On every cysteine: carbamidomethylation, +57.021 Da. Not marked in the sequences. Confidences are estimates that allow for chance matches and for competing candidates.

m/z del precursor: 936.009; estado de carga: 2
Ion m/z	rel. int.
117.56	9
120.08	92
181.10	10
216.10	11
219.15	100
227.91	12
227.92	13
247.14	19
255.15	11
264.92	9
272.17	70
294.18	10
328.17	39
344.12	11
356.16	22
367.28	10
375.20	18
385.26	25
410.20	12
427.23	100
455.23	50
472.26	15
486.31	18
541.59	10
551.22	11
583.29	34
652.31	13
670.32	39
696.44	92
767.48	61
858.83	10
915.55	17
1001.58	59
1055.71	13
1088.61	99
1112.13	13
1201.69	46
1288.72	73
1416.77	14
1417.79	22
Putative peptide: [-17.0265]-QPFVQSLSSFAPITLPR
Est. probability: 0.99
PTMs: cyclisation to pyroglutamate on the N-terminus | Molecular formula: C88H135N21O24 | Monoisotopic mass: 1869.9989 Da | Explained intensity: 88% | Backbone bonds with an ion: 11 of 16 | Order not fixed by the main ion series: Q1-F3, S9-F10, P12-I13, P16-R17
Fragment ions: 272.17 (y2 +PR), 385.26 (y3 +L), 486.31 (y4 +T), 696.44 (y6 +PI), 767.48 (y7 +A), 1001.58 (y9 +SF), 1088.61 (y10 +S), 1201.69 (y11 +L), 1288.72 (y12 +S), 1416.77 (y13 +Q), 356.16 (b3 +[-17.0265]-QPF), 455.23 (b4 +V), 583.29 (b5 +Q), 670.32 (b6 +S), 255.15 (y2-NH3), 652.31 (b6-H2O), 181.10 (a2), 328.17 (a3), 427.23 (a4), 216.10 (int QS), 219.15 (int FV-CO), 247.14 (int FV), 375.20 (int FVQ), 472.26 (int PFVQ), 120.08 (imm. F), 1417.79 (y13 M+1)

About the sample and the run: Protease used: trypsin. Instrument of acquisition: Q Exactive.